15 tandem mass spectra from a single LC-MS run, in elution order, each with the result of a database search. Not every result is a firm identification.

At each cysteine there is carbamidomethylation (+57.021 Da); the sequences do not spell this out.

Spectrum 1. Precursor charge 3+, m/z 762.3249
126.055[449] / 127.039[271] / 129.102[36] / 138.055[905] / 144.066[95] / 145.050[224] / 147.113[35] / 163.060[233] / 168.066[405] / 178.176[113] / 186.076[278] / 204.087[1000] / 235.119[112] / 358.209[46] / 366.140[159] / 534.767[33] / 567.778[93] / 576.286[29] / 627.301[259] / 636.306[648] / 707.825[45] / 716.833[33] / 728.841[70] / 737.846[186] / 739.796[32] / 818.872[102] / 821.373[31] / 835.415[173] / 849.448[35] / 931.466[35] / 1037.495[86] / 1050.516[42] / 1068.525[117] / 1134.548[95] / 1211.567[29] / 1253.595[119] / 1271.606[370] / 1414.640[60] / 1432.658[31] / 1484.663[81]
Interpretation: HPNCVNVTK, glycosylated (about 1216 Da of glycan, composition uncertain) (0.90)
Precursor neutral mass: 2283.953 Da
Explained peaks: {"147.113": "y1+", "931.466": "y8+", "235.119": "b2+", "821.373": "b7+", "129.102": "y1-H2O+", "138.055": "HexNAc fragment", "144.066": "HexNAc fragment", "168.066": "HexNAc-2H2O", "186.076": "HexNAc-H2O", "204.087": "HexNAc", "366.140": "HexHexNAc", "534.767": "Y0++", "636.306": "Y1++", "737.846": "Y2++", "818.872": "Y3++", "1068.525": "Y0+", "1271.606": "Y1+"}

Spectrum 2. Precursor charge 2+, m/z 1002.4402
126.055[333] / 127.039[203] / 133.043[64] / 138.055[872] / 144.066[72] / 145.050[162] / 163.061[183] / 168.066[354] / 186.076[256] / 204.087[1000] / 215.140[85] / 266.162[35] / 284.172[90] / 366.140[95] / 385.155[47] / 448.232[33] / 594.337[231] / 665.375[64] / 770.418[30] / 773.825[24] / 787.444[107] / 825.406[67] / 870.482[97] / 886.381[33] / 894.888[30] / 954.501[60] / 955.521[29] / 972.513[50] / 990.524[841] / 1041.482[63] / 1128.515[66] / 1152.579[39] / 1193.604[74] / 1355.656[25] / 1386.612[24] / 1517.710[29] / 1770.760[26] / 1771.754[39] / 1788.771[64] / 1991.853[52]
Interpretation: none found
Precursor neutral mass: 2002.866 Da

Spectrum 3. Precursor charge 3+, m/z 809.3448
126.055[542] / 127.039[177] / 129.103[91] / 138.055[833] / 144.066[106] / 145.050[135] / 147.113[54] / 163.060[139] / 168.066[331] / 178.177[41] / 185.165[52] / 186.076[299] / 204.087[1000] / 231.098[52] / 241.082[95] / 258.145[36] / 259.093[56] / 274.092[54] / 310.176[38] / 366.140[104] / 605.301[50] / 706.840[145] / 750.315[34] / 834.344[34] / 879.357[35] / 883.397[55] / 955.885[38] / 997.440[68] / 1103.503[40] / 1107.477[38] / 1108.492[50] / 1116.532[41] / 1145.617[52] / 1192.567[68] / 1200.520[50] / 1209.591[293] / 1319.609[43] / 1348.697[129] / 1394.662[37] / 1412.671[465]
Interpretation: IVN(+1216.42)GSHYEYK (0.90)
Molecular formula: C101H156N16O52
Mass error: +2.9 ppm
Bond coverage: 4 of 9
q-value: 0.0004
Precursor neutral mass: 2425.013 Da
Explained peaks: {"147.113": "y1+", "310.176": "y2+", "883.397": "y7+", "997.440": "y8+", "129.103": "y1-H2O+", "185.165": "a2+", "138.055": "HexNAc fragment", "144.066": "HexNAc fragment", "168.066": "HexNAc-2H2O", "186.076": "HexNAc-H2O", "204.087": "HexNAc", "366.140": "HexHexNAc", "605.301": "Y0++", "706.840": "Y1++", "1209.591": "Y0+", "1412.671": "Y1+"}

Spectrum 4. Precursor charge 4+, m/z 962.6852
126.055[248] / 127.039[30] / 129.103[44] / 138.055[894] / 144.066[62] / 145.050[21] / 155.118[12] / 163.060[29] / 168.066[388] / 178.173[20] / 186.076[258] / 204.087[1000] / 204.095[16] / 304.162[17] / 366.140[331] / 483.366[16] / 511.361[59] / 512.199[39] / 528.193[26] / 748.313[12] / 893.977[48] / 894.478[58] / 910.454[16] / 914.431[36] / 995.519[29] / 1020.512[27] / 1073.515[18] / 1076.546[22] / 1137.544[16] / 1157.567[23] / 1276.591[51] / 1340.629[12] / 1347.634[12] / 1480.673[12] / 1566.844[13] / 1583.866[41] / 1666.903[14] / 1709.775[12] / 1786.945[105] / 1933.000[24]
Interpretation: no confident match
Precursor neutral mass: 3846.712 Da

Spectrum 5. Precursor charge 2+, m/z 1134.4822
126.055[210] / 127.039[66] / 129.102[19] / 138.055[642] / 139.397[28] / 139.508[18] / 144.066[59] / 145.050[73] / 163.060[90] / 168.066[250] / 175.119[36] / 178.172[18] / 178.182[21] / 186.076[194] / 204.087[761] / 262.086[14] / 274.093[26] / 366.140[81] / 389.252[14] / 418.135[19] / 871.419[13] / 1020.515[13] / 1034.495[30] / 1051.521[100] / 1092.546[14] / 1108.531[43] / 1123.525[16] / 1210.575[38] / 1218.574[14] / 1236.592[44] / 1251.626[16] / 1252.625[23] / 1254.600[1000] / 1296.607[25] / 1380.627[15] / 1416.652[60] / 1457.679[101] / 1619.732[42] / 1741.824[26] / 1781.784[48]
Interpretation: TCN(+1216.42)SSLTLR (0.90)
Molecular formula: C87H150N16O51S
Mass error: +6.3 ppm
Bond coverage: 3 of 8
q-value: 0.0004
Precursor neutral mass: 2266.950 Da
Explained peaks: {"175.119": "y1+", "389.252": "y3+", "262.086": "b2+", "138.055": "HexNAc fragment", "144.066": "HexNAc fragment", "168.066": "HexNAc-2H2O", "186.076": "HexNAc-H2O", "204.087": "HexNAc", "366.140": "HexHexNAc", "1051.521": "Y0+", "1254.600": "Y1+", "1457.679": "Y2+", "1619.732": "Y3+", "1781.784": "Y4+"}

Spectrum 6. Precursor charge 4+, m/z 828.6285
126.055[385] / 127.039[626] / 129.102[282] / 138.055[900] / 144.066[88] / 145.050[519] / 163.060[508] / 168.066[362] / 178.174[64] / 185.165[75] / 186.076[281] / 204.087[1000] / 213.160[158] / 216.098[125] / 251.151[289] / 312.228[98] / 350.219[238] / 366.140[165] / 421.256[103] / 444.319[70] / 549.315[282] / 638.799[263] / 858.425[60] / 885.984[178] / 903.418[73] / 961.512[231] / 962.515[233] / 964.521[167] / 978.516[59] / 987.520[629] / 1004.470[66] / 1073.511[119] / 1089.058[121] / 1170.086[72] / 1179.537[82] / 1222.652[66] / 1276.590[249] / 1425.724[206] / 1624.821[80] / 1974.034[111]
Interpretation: LHVAQPEN(+1540.53)DSHVALLK (0.90)
Molecular formula: C136H223N25O69
Mass error: +4.2 ppm
Bond coverage: 5 of 15
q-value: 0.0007
Precursor neutral mass: 3310.485 Da
Explained peaks: {"444.319": "y4+", "1222.652": "y11+", "251.151": "b2+", "350.219": "b3+", "421.256": "b4+", "549.315": "b5+", "129.102": "y1-H2O+", "1073.511": "b10-H2O+", "138.055": "HexNAc fragment", "144.066": "HexNAc fragment", "168.066": "HexNAc-2H2O", "186.076": "HexNAc-H2O", "204.087": "HexNAc", "366.140": "HexHexNAc", "885.984": "Y0++", "987.520": "Y1++", "1089.058": "Y2++", "1170.086": "Y3++", "1974.034": "Y1+"}

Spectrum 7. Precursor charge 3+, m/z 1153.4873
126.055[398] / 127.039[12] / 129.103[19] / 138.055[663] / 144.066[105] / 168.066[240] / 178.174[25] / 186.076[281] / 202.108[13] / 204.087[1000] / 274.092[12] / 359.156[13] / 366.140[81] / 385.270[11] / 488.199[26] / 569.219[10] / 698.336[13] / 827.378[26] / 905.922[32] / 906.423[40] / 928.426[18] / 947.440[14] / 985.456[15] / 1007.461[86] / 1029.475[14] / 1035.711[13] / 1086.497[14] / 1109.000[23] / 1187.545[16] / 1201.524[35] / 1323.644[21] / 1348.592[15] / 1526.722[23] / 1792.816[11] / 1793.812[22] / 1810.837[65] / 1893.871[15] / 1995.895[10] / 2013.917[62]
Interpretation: KDDEPLETTGDFNTTK with an N-glycan of about 1648 Da, composition not settled (0.90)
Precursor neutral mass: 3457.440 Da
Explained peaks: {"1323.644": "y12+", "359.156": "b3+", "488.199": "b4+", "698.336": "b6+", "827.378": "b7+", "928.426": "b8+", "1029.475": "b9+", "1086.497": "b10+", "1201.524": "b11+", "1348.592": "b12+", "129.103": "y1-H2O+", "138.055": "HexNAc fragment", "144.066": "HexNAc fragment", "168.066": "HexNAc-2H2O", "186.076": "HexNAc-H2O", "204.087": "HexNAc", "366.140": "HexHexNAc", "905.922": "Y0++", "1007.461": "Y1++", "1109.000": "Y2++", "1810.837": "Y0+", "2013.917": "Y1+", "906.423": "Y0++ M+1"}

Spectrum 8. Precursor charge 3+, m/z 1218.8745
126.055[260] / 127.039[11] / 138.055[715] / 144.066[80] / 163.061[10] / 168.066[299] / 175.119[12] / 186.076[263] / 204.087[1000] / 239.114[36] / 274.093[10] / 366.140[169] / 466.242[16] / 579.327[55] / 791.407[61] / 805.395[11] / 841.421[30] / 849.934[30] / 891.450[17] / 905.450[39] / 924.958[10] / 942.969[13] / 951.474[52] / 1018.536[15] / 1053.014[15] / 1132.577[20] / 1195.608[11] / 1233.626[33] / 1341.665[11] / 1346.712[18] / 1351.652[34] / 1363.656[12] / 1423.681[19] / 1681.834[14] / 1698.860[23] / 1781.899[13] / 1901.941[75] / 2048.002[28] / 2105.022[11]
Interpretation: THNLTNLNPDLQYR with an N-glycan of about 1956 Da, composition not settled (0.90)
Precursor neutral mass: 3653.602 Da
Explained peaks: {"175.119": "y1+", "579.327": "y4+", "791.407": "y6+", "905.450": "y7+", "1018.536": "y8+", "1132.577": "y9+", "1346.712": "y11+", "239.114": "b2+", "466.242": "b4+", "1233.626": "b11+", "138.055": "HexNAc fragment", "144.066": "HexNAc fragment", "168.066": "HexNAc-2H2O", "186.076": "HexNAc-H2O", "204.087": "HexNAc", "366.140": "HexHexNAc", "849.934": "Y0++", "951.474": "Y1++", "1053.014": "Y2++", "1698.860": "Y0+", "1901.941": "Y1+", "2048.002": "Y1+Fuc+", "2105.022": "Y2+"}

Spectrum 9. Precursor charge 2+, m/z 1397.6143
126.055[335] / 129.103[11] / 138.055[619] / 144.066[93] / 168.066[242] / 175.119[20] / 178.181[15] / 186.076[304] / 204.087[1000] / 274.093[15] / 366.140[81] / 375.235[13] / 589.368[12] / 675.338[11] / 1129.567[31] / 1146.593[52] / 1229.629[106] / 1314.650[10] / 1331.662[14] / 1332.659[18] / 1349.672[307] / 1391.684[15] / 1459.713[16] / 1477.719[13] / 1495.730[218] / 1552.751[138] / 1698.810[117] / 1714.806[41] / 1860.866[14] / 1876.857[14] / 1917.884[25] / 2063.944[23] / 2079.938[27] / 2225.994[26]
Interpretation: WEN(+1647.61)QTLSLR (0.90)
Molecular formula: C114H184N20O60
Mass error: +6.4 ppm
Bond coverage: 3 of 8
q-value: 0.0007
Precursor neutral mass: 2793.214 Da
Explained peaks: {"175.119": "y1+", "375.235": "y3+", "589.368": "y5+", "138.055": "HexNAc fragment", "144.066": "HexNAc fragment", "168.066": "HexNAc-2H2O", "186.076": "HexNAc-H2O", "204.087": "HexNAc", "366.140": "HexHexNAc", "675.338": "Y1++", "1146.593": "Y0+", "1349.672": "Y1+", "1495.730": "Y1+Fuc+", "1552.751": "Y2+", "1698.810": "Y2+Fuc+", "1714.806": "Y3+", "1876.857": "Y4+"}

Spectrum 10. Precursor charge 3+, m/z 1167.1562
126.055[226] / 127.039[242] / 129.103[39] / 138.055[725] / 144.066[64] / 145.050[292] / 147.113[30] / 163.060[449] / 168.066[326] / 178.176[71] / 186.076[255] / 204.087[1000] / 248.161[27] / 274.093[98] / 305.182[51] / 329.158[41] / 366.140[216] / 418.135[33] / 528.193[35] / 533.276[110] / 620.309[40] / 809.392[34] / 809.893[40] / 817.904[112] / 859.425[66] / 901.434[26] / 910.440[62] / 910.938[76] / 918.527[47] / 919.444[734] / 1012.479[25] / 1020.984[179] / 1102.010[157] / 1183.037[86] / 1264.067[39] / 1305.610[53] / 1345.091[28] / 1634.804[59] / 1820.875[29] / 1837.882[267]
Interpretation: RGDLNINMTSPMGTK, glycosylated (about 1865 Da of glycan, composition uncertain) (0.90)
Precursor neutral mass: 3498.447 Da
Explained peaks: {"147.113": "y1+", "248.161": "y2+", "305.182": "y3+", "533.276": "y5+", "620.309": "y6+", "329.158": "b3+", "129.103": "y1-H2O+", "138.055": "HexNAc fragment", "144.066": "HexNAc fragment", "168.066": "HexNAc-2H2O", "186.076": "HexNAc-H2O", "204.087": "HexNAc", "366.140": "HexHexNAc", "528.193": "Hex2HexNAc", "817.904": "Y0++", "919.444": "Y1++", "1020.984": "Y2++", "1102.010": "Y3++", "1183.037": "Y4++", "1264.067": "Y5++", "1634.804": "Y0+", "1837.882": "Y1+"}

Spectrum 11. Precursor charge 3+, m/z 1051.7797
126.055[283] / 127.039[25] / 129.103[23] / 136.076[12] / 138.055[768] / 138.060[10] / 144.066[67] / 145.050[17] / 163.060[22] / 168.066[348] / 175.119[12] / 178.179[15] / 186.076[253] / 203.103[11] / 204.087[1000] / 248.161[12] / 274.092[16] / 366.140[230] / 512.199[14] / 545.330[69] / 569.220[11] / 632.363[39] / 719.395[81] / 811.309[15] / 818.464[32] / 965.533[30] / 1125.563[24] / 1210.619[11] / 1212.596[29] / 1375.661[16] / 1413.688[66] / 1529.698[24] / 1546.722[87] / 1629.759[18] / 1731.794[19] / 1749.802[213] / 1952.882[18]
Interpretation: GN(+1606.59)YSCFVSSPSITK (0.90)
Molecular formula: C129H205N21O67S
Mass error: +5.5 ppm
Bond coverage: 9 of 13
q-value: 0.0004
Precursor neutral mass: 3152.317 Da
Explained peaks: {"248.161": "y2+", "545.330": "y5+", "632.363": "y6+", "719.395": "y7+", "818.464": "y8+", "965.533": "y9+", "1125.563": "y10+", "1212.596": "y11+", "1375.661": "y12+", "129.103": "y1-H2O+", "811.309": "b7-NH3+", "138.055": "HexNAc fragment", "144.066": "HexNAc fragment", "168.066": "HexNAc-2H2O", "186.076": "HexNAc-H2O", "204.087": "HexNAc", "366.140": "HexHexNAc", "512.199": "HexHexNAcFuc", "1546.722": "Y0+", "1749.802": "Y1+", "1952.882": "Y2+", "136.076": "imm(Y)"}

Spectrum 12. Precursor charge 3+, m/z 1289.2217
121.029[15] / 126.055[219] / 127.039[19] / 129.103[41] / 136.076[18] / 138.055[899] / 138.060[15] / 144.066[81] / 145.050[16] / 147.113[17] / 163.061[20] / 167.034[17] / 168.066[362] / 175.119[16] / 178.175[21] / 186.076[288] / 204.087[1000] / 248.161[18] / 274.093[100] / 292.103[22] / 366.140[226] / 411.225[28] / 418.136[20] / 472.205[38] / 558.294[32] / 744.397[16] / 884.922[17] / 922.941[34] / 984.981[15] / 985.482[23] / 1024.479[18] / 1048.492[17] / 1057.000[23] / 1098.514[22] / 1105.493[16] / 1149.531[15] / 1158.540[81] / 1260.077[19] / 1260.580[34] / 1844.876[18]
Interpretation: TPASDPHGDNLTYSVFYTK with an N-glycan of about 1753 Da, composition not settled (0.90)
Precursor neutral mass: 3864.643 Da
Explained peaks: {"147.113": "y1+", "248.161": "y2+", "411.225": "y3+", "558.294": "y4+", "744.397": "y6+", "472.205": "b5+", "1105.493": "b11+", "129.103": "y1-H2O+", "138.055": "HexNAc fragment", "144.066": "HexNAc fragment", "168.066": "HexNAc-2H2O", "186.076": "HexNAc-H2O", "204.087": "HexNAc", "366.140": "HexHexNAc", "1057.000": "Y0++", "1158.540": "Y1++", "1260.077": "Y2++", "136.076": "imm(Y)", "1260.580": "Y2++ M+1"}

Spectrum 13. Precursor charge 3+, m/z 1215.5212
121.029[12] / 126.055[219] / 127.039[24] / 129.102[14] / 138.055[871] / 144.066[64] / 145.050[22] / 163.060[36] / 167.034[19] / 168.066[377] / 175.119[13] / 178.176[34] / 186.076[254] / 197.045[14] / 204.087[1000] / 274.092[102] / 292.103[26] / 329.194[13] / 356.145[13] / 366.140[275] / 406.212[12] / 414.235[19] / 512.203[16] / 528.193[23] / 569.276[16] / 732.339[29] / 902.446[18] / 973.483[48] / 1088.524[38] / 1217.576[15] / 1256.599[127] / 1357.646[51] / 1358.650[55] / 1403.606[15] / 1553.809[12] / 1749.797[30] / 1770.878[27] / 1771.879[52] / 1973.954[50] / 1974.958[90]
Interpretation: ISNVTPADAGIYYCVK, glycosylated (about 1874 Da of glycan, composition uncertain) (0.90)
Precursor neutral mass: 3643.542 Da
Explained peaks: {"406.212": "y3+", "569.276": "y4+", "732.339": "y5+", "902.446": "y7+", "973.483": "y8+", "1256.599": "y11+", "1357.646": "y12+", "414.235": "b4+", "129.102": "y1-H2O+", "138.055": "HexNAc fragment", "144.066": "HexNAc fragment", "168.066": "HexNAc-2H2O", "186.076": "HexNAc-H2O", "204.087": "HexNAc", "366.140": "HexHexNAc", "512.203": "HexHexNAcFuc", "528.193": "Hex2HexNAc", "1770.878": "Y0+", "1973.954": "Y1+", "1358.650": "y12+ M+1", "1771.879": "Y0+ M+1", "1974.958": "Y1+ M+1"}

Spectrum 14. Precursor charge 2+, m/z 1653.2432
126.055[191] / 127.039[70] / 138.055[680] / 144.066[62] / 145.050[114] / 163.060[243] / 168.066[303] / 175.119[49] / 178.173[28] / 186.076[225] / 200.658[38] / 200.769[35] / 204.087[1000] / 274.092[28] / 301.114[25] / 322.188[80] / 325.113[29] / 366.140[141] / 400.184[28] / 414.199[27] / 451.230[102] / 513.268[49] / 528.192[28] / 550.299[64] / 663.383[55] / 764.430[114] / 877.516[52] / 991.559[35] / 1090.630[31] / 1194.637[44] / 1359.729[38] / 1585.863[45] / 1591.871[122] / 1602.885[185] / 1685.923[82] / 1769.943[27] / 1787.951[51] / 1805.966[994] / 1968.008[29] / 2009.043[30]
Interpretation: VDGQLVN(+1702.58)LTLVEFR (0.90)
Molecular formula: C136H225N21O72
Mass error: +3.9 ppm
Bond coverage: 10 of 13
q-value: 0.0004
Precursor neutral mass: 3304.472 Da
Explained peaks: {"175.119": "y1+", "322.188": "y2+", "451.230": "y3+", "550.299": "y4+", "663.383": "y5+", "764.430": "y6+", "877.516": "y7+", "991.559": "y8+", "1090.630": "y9+", "400.184": "b4+", "513.268": "b5+", "138.055": "HexNAc fragment", "144.066": "HexNAc fragment", "168.066": "HexNAc-2H2O", "186.076": "HexNAc-H2O", "204.087": "HexNAc", "366.140": "HexHexNAc", "528.192": "Hex2HexNAc", "1602.885": "Y0+", "1805.966": "Y1+", "2009.043": "Y2+", "301.114": "int(DGQ)", "414.199": "int(DGQL)"}

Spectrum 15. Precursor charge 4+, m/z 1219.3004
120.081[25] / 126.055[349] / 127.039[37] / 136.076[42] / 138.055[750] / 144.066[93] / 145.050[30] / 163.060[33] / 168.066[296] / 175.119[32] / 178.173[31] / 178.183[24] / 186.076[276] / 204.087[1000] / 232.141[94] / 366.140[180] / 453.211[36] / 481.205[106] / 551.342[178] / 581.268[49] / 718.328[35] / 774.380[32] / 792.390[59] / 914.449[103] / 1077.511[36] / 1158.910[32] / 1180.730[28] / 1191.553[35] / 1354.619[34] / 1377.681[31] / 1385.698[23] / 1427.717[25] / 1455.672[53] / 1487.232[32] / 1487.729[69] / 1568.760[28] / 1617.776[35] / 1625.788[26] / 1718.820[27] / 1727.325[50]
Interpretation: DDLHPTLPAGQYFLNITYNYPVHSFDGR carrying about 1623 Da of N-glycan of unsettled composition, taking the precursor as the M+1 isotope peak (0.90)
Precursor neutral mass: 4873.172 Da
Explained peaks: {"175.119": "y1+", "232.141": "y2+", "581.268": "y5+", "718.328": "y6+", "914.449": "y8+", "1077.511": "y9+", "1191.553": "y10+", "1354.619": "y11+", "1385.698": "y24++", "481.205": "b4+", "792.390": "b7+", "774.380": "b7-H2O+", "453.211": "a4+", "138.055": "HexNAc fragment", "144.066": "HexNAc fragment", "168.066": "HexNAc-2H2O", "186.076": "HexNAc-H2O", "204.087": "HexNAc", "366.140": "HexHexNAc", "1625.788": "Y0++", "1727.325": "Y1++", "120.081": "imm(F)", "136.076": "imm(Y)"}

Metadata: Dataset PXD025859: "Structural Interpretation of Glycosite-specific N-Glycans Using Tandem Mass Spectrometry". Recorded for this sample: organism: Mus musculus; material: brain; treatment: untreated; extract: MAX glycopeptide enrichment. The proteins were cleaved with trypsin. Instrument: Orbitrap Fusion Lumos (fragmentation by HCD).